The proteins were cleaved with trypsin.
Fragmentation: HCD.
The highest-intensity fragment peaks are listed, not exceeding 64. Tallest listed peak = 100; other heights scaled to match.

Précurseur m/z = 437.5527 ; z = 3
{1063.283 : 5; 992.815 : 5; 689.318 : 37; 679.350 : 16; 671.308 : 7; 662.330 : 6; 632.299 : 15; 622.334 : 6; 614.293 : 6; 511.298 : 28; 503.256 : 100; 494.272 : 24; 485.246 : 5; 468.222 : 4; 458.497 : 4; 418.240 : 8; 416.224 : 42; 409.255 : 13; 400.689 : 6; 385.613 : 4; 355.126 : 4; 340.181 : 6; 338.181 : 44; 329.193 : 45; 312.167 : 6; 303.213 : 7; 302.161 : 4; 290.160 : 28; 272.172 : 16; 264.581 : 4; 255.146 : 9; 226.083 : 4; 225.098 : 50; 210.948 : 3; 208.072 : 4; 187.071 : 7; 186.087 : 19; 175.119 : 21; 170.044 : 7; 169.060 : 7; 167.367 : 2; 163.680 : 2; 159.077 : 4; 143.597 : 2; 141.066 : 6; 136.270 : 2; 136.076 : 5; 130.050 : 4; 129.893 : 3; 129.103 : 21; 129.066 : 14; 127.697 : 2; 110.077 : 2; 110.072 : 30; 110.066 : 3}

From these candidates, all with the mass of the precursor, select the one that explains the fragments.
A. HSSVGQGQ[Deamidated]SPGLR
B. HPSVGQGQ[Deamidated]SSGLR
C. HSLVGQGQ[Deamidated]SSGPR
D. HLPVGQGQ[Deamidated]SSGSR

C, sequence HSLVGQGQ[Deamidated]SSGPR. Matched b and y ion counts: 3 for A, 1 for B, 13 for C and 1 for D.

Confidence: very high, 99%
Labelled peaks:
y1 175.119
y2 272.172
y3 329.193
y4 416.224
y5 503.256
y6 632.299
y7 689.318
b2 225.098
b3 338.181
b5 494.272
b6 622.334
b7 679.350
b7^2 340.181
y2-NH3 255.146
y3-NH3 312.167
y5-H2O 485.246
y6-H2O 614.293
y7-H2O 671.308
b7-NH3 662.330
internal-GQ[Deamidated]-CO 159.077
internal-GQ 186.087
internal-GQ[Deamidated] 187.071
Imm-H 110.072